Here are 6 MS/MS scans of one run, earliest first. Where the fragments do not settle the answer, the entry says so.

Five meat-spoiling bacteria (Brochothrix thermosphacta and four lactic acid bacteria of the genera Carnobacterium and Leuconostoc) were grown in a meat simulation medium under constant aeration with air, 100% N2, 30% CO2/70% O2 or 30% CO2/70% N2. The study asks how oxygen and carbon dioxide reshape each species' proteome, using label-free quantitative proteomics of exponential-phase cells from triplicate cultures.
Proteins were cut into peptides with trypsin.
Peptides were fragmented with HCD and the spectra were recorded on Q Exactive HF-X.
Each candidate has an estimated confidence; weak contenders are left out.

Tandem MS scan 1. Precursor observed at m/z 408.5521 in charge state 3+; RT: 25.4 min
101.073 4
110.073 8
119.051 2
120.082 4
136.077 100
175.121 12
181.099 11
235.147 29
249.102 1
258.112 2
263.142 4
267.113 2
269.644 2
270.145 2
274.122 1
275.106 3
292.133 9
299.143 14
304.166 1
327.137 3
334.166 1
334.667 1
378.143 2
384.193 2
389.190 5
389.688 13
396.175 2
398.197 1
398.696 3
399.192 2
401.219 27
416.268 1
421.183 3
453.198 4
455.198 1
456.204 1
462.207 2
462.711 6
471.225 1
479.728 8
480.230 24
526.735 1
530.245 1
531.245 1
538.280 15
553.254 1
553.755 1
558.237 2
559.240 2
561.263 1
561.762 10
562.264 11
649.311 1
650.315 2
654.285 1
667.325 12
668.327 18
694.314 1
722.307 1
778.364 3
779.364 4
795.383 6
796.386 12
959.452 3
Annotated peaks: nothing assigned
Potential peptides: no reliable match

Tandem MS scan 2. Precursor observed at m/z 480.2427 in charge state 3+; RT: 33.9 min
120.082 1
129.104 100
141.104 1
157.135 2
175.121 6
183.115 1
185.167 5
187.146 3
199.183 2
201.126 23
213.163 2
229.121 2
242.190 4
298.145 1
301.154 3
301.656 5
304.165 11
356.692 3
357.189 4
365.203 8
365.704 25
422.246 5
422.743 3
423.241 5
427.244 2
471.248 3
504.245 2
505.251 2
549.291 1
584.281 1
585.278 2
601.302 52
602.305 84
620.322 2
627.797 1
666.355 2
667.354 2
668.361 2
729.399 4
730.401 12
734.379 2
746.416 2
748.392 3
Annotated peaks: nothing assigned
Potential peptides: none found

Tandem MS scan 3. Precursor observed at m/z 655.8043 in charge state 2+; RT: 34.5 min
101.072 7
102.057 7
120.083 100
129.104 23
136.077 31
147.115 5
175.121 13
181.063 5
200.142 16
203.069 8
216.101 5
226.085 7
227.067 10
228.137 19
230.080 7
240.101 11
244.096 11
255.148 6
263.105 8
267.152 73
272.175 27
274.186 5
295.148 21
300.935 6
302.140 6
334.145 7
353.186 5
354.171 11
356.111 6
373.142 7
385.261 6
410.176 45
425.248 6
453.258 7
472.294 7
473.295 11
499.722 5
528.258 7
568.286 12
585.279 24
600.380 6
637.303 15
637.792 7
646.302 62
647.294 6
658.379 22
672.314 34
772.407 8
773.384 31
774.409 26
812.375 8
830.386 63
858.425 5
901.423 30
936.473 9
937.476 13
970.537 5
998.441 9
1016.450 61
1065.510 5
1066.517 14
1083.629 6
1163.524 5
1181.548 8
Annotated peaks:
- a1, 101.072
- immonium E, 102.057
- immonium Y, 136.077
- y1, 175.121
- a2, 216.101
- b2-H2O, 226.085
- b2-NH3, 227.067
- b2, 244.096
- y2-NH3, 255.148
- y2, 272.175
- b3-NH3, 356.111
- b3, 373.142
- y3, 385.261
- y4, 472.294
- y7, 773.384
Potential peptides: {"QDEYDGQ(deam)SLPR picked at isotope +2": 0.75, "QDEYDGQSLPR picked at isotope +3": 0.15}

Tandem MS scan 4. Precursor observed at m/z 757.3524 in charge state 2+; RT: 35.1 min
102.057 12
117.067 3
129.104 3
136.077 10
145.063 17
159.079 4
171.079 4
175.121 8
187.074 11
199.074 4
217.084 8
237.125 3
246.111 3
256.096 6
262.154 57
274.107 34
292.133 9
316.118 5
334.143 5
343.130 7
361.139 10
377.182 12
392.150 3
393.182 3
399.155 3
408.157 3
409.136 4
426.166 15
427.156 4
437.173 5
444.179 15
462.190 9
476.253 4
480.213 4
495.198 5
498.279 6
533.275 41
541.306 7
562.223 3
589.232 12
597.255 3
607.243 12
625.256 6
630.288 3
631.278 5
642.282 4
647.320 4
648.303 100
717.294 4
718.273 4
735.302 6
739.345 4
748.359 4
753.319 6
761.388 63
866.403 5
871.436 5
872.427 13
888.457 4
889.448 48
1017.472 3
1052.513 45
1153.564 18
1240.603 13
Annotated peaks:
- immonium E, 102.057
- a2, 117.067
- immonium Y, 136.077
- b2, 145.063
- internal-GE-CO, 159.079
- y1, 175.121
- internal-GE, 187.074
- internal-ES-H2O, 199.074
- internal-ES, 217.084
- a3, 246.111
- b3-H2O, 256.096
- y2, 262.154
- b3, 274.107
- internal-YQ, 292.133
- b4-H2O, 343.130
- b4, 361.139
- y3, 377.182
- internal-TYQ, 393.182
- b5-H2O, 444.179
- b5, 462.190
- y4, 476.253
- internal-STYQ, 480.213
- y5, 533.275
- a6, 597.255
- b6-H2O, 607.243
- b6, 625.256
- y6-H2O, 630.288
- y6-NH3, 631.278
- y6, 648.303
- b7-H2O, 735.302
- b7, 753.319
- y7, 761.388
- b8, 866.403
- y8-H2O, 871.436
- y8-NH3, 872.427
- y8, 889.448
- y9, 1052.513
- y10, 1153.564
- y11, 1240.603
Potential peptides: {"SGESTYQIN(deam)GVDSR": 0.99}

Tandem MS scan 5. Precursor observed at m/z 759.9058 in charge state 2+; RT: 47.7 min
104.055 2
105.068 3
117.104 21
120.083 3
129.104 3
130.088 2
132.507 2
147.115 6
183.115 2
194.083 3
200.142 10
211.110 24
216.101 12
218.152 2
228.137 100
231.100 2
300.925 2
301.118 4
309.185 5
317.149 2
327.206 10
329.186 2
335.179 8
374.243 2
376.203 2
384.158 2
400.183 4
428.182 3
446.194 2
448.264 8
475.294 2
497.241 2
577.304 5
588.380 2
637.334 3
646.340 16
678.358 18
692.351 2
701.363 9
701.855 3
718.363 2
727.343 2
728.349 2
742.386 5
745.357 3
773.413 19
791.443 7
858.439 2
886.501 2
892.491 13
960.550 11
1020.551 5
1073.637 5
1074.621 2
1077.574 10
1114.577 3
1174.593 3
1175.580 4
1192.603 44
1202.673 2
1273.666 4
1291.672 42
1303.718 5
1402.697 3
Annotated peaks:
- immonium M, 104.055
- y1-H2O, 129.104
- y1-NH3, 130.088
- y1, 147.115
- a2, 200.142
- b2-NH3, 211.110
- b2, 228.137
- internal-TE, 231.100
- internal-N(deam)GQ, 301.118
- b3, 327.206
- y3, 335.179
- y4, 448.264
- y5, 577.304
- y12-H2O²⁺, 637.334
- y12²⁺, 646.340
- y6, 678.358
- y13-H2O²⁺, 701.363
- y13-NH3²⁺, 701.855
- y7, 791.443
- y8, 892.491
- y9, 1020.551
- y10, 1077.574
- y11-H2O, 1174.593
- y11-NH3, 1175.580
- y11, 1192.603
- y12-H2O, 1273.666
- y12, 1291.672
- y13-NH3, 1402.697
Potential peptides: {"VQVN(deam)GQTITELGMK": 0.99}
Protein's organism: Leuconostoc gasicomitatum

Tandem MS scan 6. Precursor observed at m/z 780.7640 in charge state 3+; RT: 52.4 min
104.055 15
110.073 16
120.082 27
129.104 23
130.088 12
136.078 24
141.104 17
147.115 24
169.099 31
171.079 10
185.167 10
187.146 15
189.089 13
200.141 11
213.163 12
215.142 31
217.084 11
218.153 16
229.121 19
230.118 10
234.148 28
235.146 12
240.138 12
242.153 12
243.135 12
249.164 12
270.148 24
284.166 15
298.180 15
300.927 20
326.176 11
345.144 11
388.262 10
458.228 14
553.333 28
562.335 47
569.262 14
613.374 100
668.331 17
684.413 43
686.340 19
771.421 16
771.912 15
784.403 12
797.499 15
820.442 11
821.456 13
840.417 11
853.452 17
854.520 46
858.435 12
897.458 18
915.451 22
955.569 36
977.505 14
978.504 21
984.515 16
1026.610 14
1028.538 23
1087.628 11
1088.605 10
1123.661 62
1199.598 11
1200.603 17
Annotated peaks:
- y1-H2O, 129.104
- y1-NH3, 130.088
- internal-PA-CO, 141.104
- y1, 147.115
- internal-PA, 169.099
- internal-ST-H2O, 171.079
- internal-ST, 189.089
- y2-H2O, 200.141
- a2, 215.142
- internal-TD, 217.084
- y2, 218.153
- internal-TAG, 230.118
- internal-AGI, 242.153
- b2, 243.135
- internal-TPA, 270.148
- b3-H2O, 326.176
- internal-TDQ, 345.144
- y4, 388.262
- internal-LTDQ, 458.228
- y12-H2O²⁺, 553.333
- y12²⁺, 562.335
- b5-H2O, 569.262
- y6, 613.374
- b6-H2O, 668.331
- y7, 684.413
- b6, 686.340
- y8, 797.499
- b8-H2O, 840.417
- y9, 854.520
- b8, 858.435
- b9, 915.451
- y10, 955.569
- y11, 1026.610
- b10, 1028.538
- y12, 1123.661
- b12-NH3, 1199.598
- b12-NH3 isotope, 1200.603
Potential peptides: {"ELTDQVTAGISTPATGLAPQGLAK picked at isotope +1": 0.99}